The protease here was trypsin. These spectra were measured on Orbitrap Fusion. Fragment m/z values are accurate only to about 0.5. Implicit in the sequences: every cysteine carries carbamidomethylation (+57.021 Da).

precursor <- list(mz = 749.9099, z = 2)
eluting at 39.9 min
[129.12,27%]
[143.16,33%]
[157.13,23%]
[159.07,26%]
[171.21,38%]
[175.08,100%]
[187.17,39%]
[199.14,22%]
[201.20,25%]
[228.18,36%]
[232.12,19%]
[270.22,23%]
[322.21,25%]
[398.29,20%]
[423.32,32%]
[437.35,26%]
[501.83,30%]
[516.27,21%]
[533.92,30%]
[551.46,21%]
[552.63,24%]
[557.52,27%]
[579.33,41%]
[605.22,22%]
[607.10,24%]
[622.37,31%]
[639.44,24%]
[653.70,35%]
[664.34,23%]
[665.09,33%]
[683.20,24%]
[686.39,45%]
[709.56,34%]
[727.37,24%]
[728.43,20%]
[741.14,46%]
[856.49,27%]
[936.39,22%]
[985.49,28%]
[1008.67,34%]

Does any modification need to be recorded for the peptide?
Negative.

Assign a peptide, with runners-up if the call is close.
AVVQVEFSPPNRR
Confidence in the match: 99%
Lower-ranked matches: none

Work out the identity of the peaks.
y1: 175.08
y5: 639.44
y7^2+: 437.35
y8^2+: 501.83
y9^2+: 551.46
y11^2+: 665.09
b2: 171.21
b3: 270.22
b4: 398.29
y1-18: 157.13
y7-17: 856.49
y8-17: 985.49
a2: 143.16
parent-18^2+: 741.14

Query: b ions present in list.
b2, b3 and b4.

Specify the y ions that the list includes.
y1, y5, y7, y8, y9 and y11.

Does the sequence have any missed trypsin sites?
1, on the C-terminal side of R12.